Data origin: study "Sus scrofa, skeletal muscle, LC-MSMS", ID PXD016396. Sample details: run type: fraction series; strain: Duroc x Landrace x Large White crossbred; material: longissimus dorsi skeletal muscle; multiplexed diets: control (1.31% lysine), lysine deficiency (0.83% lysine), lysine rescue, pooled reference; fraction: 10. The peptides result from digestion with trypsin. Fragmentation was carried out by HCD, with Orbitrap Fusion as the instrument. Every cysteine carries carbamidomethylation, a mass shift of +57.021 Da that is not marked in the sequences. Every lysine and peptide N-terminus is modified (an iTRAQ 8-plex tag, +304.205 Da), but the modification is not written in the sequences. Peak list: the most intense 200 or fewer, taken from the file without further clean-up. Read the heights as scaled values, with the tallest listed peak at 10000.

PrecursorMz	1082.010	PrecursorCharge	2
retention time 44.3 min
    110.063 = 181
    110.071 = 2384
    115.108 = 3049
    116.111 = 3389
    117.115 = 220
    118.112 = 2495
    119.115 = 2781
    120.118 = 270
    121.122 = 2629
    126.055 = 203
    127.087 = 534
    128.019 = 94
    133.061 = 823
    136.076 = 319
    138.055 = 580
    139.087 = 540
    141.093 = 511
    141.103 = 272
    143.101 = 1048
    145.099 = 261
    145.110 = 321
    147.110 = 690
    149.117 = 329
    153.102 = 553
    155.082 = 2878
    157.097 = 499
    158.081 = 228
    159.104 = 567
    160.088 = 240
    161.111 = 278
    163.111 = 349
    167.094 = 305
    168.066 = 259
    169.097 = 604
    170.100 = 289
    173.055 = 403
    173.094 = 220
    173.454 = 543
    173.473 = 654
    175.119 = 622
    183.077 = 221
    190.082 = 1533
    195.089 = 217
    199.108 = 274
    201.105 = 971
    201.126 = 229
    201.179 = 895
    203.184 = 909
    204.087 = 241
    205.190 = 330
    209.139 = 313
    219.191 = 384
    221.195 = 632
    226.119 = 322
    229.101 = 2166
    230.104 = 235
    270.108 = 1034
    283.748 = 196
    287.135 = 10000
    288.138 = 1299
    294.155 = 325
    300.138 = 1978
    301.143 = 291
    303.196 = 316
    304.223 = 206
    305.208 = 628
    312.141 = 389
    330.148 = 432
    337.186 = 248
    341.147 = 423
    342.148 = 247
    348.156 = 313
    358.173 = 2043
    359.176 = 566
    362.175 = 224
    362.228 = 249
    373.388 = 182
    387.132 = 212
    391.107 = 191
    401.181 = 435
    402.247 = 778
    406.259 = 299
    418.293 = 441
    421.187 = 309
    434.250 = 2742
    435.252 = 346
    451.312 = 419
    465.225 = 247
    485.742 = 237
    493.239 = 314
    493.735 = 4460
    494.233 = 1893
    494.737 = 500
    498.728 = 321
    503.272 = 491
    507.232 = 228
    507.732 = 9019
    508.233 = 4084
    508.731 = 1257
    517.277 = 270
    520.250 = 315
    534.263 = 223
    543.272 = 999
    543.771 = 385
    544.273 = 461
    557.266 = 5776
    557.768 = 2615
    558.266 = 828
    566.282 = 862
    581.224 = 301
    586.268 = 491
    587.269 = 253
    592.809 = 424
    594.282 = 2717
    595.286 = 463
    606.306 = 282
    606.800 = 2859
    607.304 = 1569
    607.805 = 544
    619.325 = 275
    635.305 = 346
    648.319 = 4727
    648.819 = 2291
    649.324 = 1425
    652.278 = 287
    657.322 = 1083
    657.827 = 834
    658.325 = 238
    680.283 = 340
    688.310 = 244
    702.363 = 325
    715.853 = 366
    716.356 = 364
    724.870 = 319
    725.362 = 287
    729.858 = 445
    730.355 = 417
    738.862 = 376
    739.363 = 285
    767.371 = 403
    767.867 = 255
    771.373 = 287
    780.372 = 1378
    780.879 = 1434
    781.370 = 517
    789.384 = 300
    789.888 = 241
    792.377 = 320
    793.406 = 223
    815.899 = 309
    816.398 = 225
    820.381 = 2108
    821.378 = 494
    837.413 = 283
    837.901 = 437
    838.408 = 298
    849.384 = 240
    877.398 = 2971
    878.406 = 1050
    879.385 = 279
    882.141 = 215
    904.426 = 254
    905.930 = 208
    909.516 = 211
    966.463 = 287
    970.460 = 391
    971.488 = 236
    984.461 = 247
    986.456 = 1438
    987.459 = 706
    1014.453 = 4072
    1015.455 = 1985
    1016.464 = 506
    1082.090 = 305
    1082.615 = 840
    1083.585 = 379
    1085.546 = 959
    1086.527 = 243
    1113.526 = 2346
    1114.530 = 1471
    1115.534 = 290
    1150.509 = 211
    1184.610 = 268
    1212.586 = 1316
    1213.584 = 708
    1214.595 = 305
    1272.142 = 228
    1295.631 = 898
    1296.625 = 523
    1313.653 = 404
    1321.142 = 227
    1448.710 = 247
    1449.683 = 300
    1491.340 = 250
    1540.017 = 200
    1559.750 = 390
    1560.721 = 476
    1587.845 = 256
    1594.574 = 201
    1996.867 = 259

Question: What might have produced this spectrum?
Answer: ECPEGHVVTYTPMAPGN
Match confidence: 0.99

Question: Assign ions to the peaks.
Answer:
110.071,imm H
115.108,reporter ion
116.111,reporter ion
117.115,reporter ion
118.112,reporter ion
119.115,reporter ion
120.118,reporter ion
121.122,reporter ion
127.087,int(PG-CO)
133.061,y1
136.076,imm Y
141.103,int(AP-CO)
155.082,int(PG)
169.097,int(AP)
173.055,y2-NH3
190.082,y2
199.108,int(TP)
201.105,int(PM-CO)
226.119,int(APG)
229.101,int(PM)
230.104,int(PM) M+1
270.108,y3-NH3
287.135,y3
288.138,y3 M+1
294.155,int(GHV)
300.138,int(PMA)
301.143,int(PMA) M+1
330.148,int(TPM)
341.147,y4-NH3
358.173,y4
359.176,y4 M+1
387.132,int(CPE)
401.181,int(TPMA)
406.259,a1
434.250,b1
435.252,b1 M+1
520.250,int(PEGHV)
566.282,a2
586.268,y6
587.269,y6 M+1
594.282,b2
595.286,b2 M+1
606.800,b8^2+
607.304,b8^2+ M+1
607.805,b8^2+ M+2
635.305,y12-NH3^2+
648.319,b9-H2O^2+
648.819,b9-H2O^2+ M+1
649.324,b9-H2O^2+ M+2
657.322,b9^2+
657.827,b9^2+ M+1
658.325,b9^2+ M+2
729.858,b10-H2O^2+
730.355,b10-H2O^2+ M+1
738.862,b10^2+
739.363,b10^2+ M+1
780.372,b11-H2O^2+
780.879,b11-H2O^2+ M+1
789.384,b11^2+
789.888,b11^2+ M+1
820.381,b4
821.378,b4 M+1
837.901,b12^2+
838.408,b12^2+ M+1
877.398,b5
878.406,b5 M+1
1014.453,b6
1015.455,b6 M+1
1016.464,b6 M+2
1113.526,b7
1114.530,b7 M+1
1115.534,b7 M+2
1212.586,b8
1213.584,b8 M+1
1214.595,b8 M+2
1295.631,b9-H2O
1296.625,b9-H2O M+1
1313.653,b9
1559.750,b11-H2O